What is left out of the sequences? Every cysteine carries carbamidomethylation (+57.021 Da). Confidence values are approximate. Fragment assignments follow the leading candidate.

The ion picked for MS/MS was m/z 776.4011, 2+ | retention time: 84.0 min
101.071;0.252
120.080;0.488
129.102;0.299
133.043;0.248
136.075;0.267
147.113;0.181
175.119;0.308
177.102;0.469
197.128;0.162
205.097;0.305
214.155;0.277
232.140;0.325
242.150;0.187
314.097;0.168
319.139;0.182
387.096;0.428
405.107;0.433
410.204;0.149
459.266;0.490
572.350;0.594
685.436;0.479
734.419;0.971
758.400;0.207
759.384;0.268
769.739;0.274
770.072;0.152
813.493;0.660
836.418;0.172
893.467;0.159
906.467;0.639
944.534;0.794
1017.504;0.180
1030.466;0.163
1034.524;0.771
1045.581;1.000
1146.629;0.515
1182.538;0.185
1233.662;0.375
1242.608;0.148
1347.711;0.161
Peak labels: {"y1 +R": 175.119, "y2 +G": 232.140, "y4 +NL": 459.266, "y5 +I": 572.350, "y6 +I": 685.436, "y7 +Q": 813.493, "y8 +M": 944.534, "y9 +T": 1045.581, "y10 +T": 1146.629, "y11 +S": 1233.662, "y12 +N": 1347.711, "b2 +GF": 205.097, "b3 +N": 319.139, "a2": 177.102, "int. QI-CO": 214.155, "int. QI": 242.150, "imm(Q)": 101.071, "imm(F)": 120.080}
Assignment: GFNSTTMQIINLGR
Reliability: secure
Modifications: none | Chemical formula: C66H110N20O21S | Theoretical neutral mass: 1550.7875 Da | Mass error: +0.1 ppm | Matched intensity: 54% | Stretches of unproven order: G1-F2, N11-L12

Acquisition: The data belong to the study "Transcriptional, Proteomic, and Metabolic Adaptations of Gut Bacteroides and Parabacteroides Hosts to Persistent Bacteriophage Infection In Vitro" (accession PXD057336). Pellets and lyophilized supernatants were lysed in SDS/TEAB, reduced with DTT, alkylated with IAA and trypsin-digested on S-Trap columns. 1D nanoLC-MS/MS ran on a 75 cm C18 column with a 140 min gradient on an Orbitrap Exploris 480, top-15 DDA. The proteins had been digested by trypsin. Instrument: Orbitrap Exploris 480, HCD.